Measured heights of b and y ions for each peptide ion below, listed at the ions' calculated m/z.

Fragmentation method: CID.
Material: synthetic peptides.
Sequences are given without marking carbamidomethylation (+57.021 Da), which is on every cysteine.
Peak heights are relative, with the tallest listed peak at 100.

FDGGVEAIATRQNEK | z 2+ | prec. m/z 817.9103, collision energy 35
276.16 2 y_2
377.15 2 b_4
390.20 2 y_3
476.21 2 b_5
515.79 3 y_9^2
518.26 2 y_4
559.29 2 b_11^2
580.31 4 y_10^2
605.26 2 b_6
629.84 5 y_11^2
658.35 6 y_12^2
674.36 8 y_5
676.29 4 b_7
680.34 1 b_13^2
686.86 100 y_13^2
744.38 8 y_14^2
775.41 13 y_6
789.38 5 b_8
846.44 30 y_7
860.41 1 b_9
959.53 16 y_8
961.46 1 b_10
1030.56 19 y_9
1117.56 5 b_11
1159.61 15 y_10
1245.62 4 b_12
1359.67 4 b_13
1488.71 5 b_14

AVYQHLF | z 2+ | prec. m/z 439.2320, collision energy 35
166.09 5 y_1
171.11 24 b_2
279.17 2 y_2
334.18 5 b_3
354.18 38 y_5^2
356.69 1 b_6^2
403.71 5 y_6^2
416.23 14 y_3
462.23 2 b_4
544.29 10 y_4
599.29 2 b_5
707.35 100 y_5
712.38 10 b_6

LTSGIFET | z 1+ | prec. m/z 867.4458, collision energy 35
249.11 2 y_2
359.19 6 b_4
396.18 5 y_3
472.28 41 b_5
509.26 3 y_4
566.28 4 y_5
619.34 40 b_6
653.31 27 y_6
748.39 100 b_7
754.36 5 y_7